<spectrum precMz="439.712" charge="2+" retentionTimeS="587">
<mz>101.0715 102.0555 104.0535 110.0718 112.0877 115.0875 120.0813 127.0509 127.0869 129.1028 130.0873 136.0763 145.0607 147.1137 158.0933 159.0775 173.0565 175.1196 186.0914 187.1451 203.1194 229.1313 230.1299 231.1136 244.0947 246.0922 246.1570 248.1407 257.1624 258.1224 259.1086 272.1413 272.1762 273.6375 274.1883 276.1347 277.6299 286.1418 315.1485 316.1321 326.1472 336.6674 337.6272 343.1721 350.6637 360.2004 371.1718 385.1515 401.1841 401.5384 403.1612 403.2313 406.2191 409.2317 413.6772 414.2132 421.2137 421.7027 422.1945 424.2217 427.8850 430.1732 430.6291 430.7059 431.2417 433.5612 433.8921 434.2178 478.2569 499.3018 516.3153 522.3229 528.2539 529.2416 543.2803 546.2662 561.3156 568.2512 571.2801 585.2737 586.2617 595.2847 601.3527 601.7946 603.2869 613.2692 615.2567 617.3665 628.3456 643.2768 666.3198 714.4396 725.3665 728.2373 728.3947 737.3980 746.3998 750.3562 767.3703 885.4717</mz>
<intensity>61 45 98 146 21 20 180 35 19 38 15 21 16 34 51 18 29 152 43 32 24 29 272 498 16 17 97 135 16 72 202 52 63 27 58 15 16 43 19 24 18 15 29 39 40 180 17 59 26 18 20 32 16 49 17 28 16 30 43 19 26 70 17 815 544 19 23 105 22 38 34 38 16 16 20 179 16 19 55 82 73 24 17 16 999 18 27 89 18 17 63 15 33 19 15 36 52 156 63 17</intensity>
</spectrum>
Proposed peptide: QFGDANAR
Probability correct: 99%
Formula: C36H55N13O13; Bonds covered: 7 of 7; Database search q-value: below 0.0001; Protein: Transcription antitermination protein NusB (nusB, Q72CT6); Residues: 123-130; Organism: Nitratidesulfovibrio vulgaris; Measured neutral mass: 877.409 Da; Order taken from the database: none
Assignments:
175.12,y1 +R
246.16,y2 +A
360.20,y3 +N
431.24,y4 +A
546.27,y5 +D
273.64,y5^2
603.29,y6 +G
750.36,y7 +F
276.13,b2 +QF
158.09,y1-NH3
229.13,y2-NH3
343.17,y3-NH3
414.21,y4-NH3
528.25,y5-H2O
529.24,y5-NH3
585.27,y6-H2O
586.26,y6-NH3
258.12,b2-H2O
259.11,b2-NH3
315.15,b3-H2O
316.13,b3-NH3
430.17,b4-H2O
615.26,b6-H2O
101.07,a1
248.14,a2
430.71,precursor-H2O^2
145.06,internal-GD-CO
173.06,internal-GD
244.09,internal-GDA
112.09,immonium R-NH3
120.08,immonium F
Probably mixed in: RYNHETLEVR [z=3] - y2 274.19, y3 403.23, b3 434.22, y4 516.32, b4 571.28, y5 617.37

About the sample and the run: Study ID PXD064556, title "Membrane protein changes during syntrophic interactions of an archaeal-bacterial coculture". The study covers Nitratidesulfovibrio vulgaris str. Hildenborough and Methanococcus maripaludis S2. Conditions of this sample: material: whole cells; medium: CCMA medium, anaerobic, 37 °C; time: stationary phase. Digestion: trypsin. Peptides were fragmented with HCD and the spectra were recorded on Orbitrap Exploris 480.